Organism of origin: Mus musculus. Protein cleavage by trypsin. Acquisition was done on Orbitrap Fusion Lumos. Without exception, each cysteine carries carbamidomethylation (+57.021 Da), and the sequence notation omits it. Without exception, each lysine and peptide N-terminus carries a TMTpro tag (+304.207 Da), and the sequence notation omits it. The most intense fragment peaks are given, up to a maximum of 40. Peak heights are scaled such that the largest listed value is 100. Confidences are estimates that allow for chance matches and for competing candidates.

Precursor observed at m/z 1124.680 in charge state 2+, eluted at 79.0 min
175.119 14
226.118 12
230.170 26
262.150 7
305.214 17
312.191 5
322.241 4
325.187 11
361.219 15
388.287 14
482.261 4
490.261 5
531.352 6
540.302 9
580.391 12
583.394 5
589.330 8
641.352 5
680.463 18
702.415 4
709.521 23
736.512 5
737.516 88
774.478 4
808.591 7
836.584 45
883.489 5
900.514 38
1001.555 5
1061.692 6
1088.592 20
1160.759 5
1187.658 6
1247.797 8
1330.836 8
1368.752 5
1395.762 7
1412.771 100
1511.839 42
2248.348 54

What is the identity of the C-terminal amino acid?
It is arginine (R).

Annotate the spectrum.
{"175.119": "y1", "226.118": "int. PQ", "262.150": "y2", "305.214": "intact tag", "312.191": "int. PTL", "325.187": "int. VPQ", "361.219": "y3", "490.261": "y4", "540.302": "int. PTLVE", "589.330": "y5", "702.415": "y6", "709.521": "a1", "737.516": "b1", "808.591": "a2", "836.584": "b2", "883.489": "y8-NH3", "900.514": "y8", "1001.555": "y9", "1061.692": "b4", "1088.592": "y10", "1160.759": "b5", "1187.658": "y11", "1247.797": "b6", "1330.836": "b7-H2O", "1412.771": "y13", "1511.839": "y14", "2248.348": "precursor"}

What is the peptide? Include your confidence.
KVPQVSTPTLVEVSR - 0.99